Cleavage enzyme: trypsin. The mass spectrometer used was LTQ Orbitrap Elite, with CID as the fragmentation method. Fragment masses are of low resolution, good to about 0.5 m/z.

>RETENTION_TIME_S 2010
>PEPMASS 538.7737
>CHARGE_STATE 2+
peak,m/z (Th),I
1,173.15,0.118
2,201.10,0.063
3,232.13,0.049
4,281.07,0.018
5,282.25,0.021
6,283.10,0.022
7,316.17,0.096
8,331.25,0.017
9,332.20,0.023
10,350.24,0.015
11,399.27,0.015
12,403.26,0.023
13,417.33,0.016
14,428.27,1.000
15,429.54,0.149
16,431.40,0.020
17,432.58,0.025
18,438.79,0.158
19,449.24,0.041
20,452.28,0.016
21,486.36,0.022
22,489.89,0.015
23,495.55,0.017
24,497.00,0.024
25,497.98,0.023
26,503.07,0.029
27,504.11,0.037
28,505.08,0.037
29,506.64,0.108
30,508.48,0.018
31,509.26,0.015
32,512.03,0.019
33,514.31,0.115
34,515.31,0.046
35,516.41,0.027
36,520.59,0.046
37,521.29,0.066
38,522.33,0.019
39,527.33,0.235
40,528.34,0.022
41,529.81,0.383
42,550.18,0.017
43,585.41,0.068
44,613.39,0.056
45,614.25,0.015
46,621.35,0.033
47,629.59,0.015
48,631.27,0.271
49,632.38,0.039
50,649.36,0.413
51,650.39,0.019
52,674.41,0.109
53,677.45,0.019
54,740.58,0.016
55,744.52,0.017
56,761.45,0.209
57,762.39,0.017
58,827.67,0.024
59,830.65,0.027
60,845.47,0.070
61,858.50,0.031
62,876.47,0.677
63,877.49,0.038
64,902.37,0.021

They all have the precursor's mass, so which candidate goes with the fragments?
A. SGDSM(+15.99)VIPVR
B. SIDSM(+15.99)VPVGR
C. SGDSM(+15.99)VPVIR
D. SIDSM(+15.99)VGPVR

Choose B, SIDSM(+15.99)VPVGR. Matches among the b and y ions: 2 for A, 16 for B, 2 for C and 13 for D.

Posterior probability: 99%
Peaks accounted for: 173.15: a2, 201.10: b2, 232.13: y2, 316.17: b3, 331.25: y3, 403.26: b4, 428.27: y4, 438.79: y8 2+, 527.33: y5, 528.34: y5 iso1, 529.81: precursor-H2O 2+, 621.35: a6, 631.27: b6-H2O, 632.38: b6-H2O iso1, 649.36: b6, 650.39: b6 iso1, 674.41: y6, 761.45: y7, 762.39: y7 iso1, 845.47: b8, 858.50: y8-H2O, 876.47: y8, 877.49: y8 iso1, 902.37: b9